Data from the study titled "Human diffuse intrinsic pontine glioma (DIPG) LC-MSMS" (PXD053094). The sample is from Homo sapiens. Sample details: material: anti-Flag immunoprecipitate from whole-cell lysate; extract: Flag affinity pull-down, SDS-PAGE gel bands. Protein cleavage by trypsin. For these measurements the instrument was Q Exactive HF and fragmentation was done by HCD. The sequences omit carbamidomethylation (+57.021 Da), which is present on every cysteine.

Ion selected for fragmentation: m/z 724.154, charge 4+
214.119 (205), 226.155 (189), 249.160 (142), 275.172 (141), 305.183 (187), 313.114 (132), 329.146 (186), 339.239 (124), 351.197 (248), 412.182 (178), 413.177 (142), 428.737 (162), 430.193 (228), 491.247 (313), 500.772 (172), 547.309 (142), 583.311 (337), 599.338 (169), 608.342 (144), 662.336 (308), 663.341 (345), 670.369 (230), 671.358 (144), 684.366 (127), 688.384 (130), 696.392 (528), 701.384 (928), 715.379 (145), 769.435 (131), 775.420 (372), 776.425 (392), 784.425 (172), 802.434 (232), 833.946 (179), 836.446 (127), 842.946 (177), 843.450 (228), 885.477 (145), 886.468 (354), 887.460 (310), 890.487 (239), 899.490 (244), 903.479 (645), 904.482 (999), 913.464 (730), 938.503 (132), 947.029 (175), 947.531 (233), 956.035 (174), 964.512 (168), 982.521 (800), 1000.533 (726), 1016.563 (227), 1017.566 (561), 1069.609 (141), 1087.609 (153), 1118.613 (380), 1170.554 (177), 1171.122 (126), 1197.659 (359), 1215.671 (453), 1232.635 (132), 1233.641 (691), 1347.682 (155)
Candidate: none found
Observed mass: 2892.587 Da